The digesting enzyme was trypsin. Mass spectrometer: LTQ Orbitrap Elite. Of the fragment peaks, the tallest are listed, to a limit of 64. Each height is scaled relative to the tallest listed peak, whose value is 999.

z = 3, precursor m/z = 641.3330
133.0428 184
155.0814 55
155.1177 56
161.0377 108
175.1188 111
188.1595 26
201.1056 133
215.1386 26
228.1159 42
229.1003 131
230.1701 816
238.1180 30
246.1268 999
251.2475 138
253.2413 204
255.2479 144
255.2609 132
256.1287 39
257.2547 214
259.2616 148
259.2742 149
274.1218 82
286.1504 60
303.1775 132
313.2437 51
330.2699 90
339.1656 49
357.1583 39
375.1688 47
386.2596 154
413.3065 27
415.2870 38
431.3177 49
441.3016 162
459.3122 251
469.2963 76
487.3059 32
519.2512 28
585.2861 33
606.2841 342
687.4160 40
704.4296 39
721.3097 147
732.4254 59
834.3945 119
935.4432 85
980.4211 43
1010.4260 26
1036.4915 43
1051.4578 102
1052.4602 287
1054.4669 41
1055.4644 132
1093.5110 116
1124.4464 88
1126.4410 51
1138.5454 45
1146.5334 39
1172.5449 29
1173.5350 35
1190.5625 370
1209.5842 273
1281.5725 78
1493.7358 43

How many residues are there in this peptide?
Residue count: 15.

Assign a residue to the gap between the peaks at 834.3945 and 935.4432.
The gap comes to 101.0487. The residue that fits is threonine (T), residue mass 101.0477.

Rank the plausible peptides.
1. C(cam)ITK(tmt)PGTTLDSSEQR (prob. 99%)

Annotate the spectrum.
133.0428 (a1), 175.1188 (y1), 230.1701 (whole tag), 238.1180 (int PGT-H2O), 246.1268 (a2), 256.1287 (int PGT), 274.1218 (b2), 286.1504 (y2-NH3), 303.1775 (y2), 357.1583 (b3-H2O), 375.1688 (b3), 519.2512 (y4), 585.2861 (int PGTTLD), 606.2841 (y5), 704.4296 (a4), 721.3097 (y6), 732.4254 (b4), 834.3945 (y7), 935.4432 (y8), 1036.4915 (y9), 1093.5110 (y10), 1172.5449 (y11-H2O), 1173.5350 (y11-NH3), 1190.5625 (y11)

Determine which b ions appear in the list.
b2, b3 and b4.

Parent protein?
Mitochondrial import inner membrane translocase subunit (MGAL_10B008622, A0A8B6FGV3), residues 42 to 56.

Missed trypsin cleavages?
No.